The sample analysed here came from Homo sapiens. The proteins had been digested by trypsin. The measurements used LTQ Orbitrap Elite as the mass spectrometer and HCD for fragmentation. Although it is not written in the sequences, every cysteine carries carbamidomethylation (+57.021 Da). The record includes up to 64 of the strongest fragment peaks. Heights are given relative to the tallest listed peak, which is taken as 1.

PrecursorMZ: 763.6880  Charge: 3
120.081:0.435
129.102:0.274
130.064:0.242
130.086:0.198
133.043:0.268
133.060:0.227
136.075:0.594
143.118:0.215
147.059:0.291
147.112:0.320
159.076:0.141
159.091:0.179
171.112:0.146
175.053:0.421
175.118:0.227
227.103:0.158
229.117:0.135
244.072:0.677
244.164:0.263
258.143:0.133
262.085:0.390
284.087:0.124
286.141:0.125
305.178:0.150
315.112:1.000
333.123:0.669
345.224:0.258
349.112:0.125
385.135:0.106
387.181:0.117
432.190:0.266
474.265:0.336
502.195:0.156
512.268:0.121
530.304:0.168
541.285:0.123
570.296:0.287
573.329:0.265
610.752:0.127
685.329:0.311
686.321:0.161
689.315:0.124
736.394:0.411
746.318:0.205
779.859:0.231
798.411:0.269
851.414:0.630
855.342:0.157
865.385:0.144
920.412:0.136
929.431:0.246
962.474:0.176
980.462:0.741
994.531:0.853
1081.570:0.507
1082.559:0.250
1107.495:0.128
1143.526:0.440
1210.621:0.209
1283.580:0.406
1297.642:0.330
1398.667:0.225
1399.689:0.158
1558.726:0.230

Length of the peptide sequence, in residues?
A total of 21 residues.

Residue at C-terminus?
K, that is, lysine.

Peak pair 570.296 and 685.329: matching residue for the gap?
They sit 115.033 apart, and that matches aspartate (D) (residue mass 115.027).

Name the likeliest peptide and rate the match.
- (carb)-MSAVEGICTSESPVIDHQGTK: probable

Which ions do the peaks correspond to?
y_1 +K 147.112 | y_3 +GT 305.178 | y_5 +HQ 570.296 | y_6 +D 685.329 | y_7 +I 798.411 | y_9 +PV 994.531 | y_10 +S 1081.570 | y_10 2+ 541.285 | y_11 +E 1210.621 | y_12 +S 1297.642 | y_13 +T 1398.667 | y_14 +C 1558.726 | y_14 2+ 779.859 | y_17 2+ +EGI 929.431 | b_1 +(carb)-M 175.053 | b_2 +S 262.085 | b_3 +A 333.123 | b_4 +V 432.190 | y_1-H2O 129.102 | y_1-NH3 130.086 | b_2-H2O 244.072 | b_3-H2O 315.112 | a_1 147.059 | internal-AV-CO 143.118 | internal-SA 159.076 | internal-AV 171.112 | internal-VE 229.117 | internal-SAV 258.143 | internal-VEG 286.141 | C(cam) immonium 133.043